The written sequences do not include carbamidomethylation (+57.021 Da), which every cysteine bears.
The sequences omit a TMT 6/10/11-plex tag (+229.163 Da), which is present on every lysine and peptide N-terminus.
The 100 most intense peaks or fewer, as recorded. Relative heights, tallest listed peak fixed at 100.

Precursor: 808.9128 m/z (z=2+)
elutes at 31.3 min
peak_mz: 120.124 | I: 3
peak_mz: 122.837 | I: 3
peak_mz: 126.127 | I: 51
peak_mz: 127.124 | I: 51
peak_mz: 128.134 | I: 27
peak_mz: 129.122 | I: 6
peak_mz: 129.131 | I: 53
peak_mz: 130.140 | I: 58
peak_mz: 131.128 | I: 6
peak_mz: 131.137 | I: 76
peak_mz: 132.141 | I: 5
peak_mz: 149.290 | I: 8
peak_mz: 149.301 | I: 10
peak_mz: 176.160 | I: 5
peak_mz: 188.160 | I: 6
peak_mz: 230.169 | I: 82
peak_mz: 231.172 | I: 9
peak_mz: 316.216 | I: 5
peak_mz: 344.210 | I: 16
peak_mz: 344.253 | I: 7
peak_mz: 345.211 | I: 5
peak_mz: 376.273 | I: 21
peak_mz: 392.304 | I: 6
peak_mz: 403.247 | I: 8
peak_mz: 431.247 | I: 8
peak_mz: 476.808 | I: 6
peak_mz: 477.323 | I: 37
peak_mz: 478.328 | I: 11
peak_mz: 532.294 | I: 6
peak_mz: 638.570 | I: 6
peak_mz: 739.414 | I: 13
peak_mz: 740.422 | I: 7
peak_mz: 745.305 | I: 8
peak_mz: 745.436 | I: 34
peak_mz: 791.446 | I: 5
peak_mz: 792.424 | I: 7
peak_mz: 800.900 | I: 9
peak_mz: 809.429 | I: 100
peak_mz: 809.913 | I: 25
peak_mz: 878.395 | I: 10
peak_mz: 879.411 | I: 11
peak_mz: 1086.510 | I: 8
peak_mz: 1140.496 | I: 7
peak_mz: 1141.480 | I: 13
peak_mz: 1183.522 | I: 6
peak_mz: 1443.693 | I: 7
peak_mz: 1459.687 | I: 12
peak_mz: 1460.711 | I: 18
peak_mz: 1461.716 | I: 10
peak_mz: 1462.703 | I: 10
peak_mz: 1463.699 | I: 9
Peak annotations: 126.13 is reporter | 127.12 is reporter | 128.13 is reporter | 129.13 is reporter | 130.14 is reporter | 131.14 is reporter | 132.14 is reporter M+1 | 230.17 is whole tag | 231.17 is whole tag M+1 | 316.22 is a1 | 344.21 is b1 | 345.21 is b1 M+1 | 376.27 is y1 | 403.25 is a2 | 431.25 is b2 | 477.32 is y2 | 478.33 is y2 M+1 | 532.29 is b3 | 739.41 is y4 | 740.42 is y4 M+1 | 878.40 is b7 | 1140.50 is b9
Suggested sequence: NSTSGSDFDTK
Reliability: 99%
Chemical formula: C62[13C]8H111N15[15N]2O26 | Theoretical neutral mass: 1615.8095 Da | Precursor mass error: +0.9 ppm | Intensity explained: 61% | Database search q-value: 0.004 | Protein's organism: Mus musculus | Observed mass: 1615.811 Da

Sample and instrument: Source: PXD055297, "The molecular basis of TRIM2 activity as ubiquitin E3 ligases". Organisms in this study: Homo sapiens and Mus musculus. The sample: method: TMT isobaric labelling, high pH reversed-phase fractionation, nanoLC-MS/MS DDA; fraction: fraction 7. The digesting enzyme was trypsin. How were the ions fragmented? By HCD.